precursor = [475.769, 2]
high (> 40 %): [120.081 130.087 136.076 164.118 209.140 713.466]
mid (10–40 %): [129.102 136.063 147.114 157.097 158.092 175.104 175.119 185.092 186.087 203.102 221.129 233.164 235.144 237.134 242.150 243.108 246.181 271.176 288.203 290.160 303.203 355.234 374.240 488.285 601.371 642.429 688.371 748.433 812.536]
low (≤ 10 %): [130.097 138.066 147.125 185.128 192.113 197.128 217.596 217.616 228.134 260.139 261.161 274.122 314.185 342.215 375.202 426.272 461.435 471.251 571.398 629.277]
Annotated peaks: 120.081 [immonium F] | 129.102 [y_1-H2O] | 130.087 [y_1-NH3] | 147.114 [y_1] | 175.104 [a_2] | 185.092 [b_2-H2O] | 203.102 [b_2] | 228.134 [internal AGV] | 243.108 [internal NAG] | 246.181 [y_2] | 303.203 [y_3] | 374.240 [y_4] | 375.202 [internal FIN] | 471.251 [y_5-NH3] | 488.285 [y_5] | 601.371 [y_6] | 748.433 [y_7]
Sequence: TTFINAGVK
Est. probability: 0.99
Mods: none
Chemical formula: C43H71N11O13
Calculated monoisotopic mass: 949.5233 Da
Share of listed intensity explained: 37%
Protein: Thiol:disulfide interchange protein (dsbA, B4EZ68)
Protein positions: 128-136
Observed mass: 949.523 Da

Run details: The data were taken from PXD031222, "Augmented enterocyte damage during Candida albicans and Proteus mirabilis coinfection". Species listed for the study: Candida albicans and Proteus mirabilis HI4320. Conditions of this sample: strain: HI4320; medium: KBM cell culture medium; treatment: none (unconditioned medium); time: 5 h. Digestion: trypsin. Instrument used: Q Exactive HF.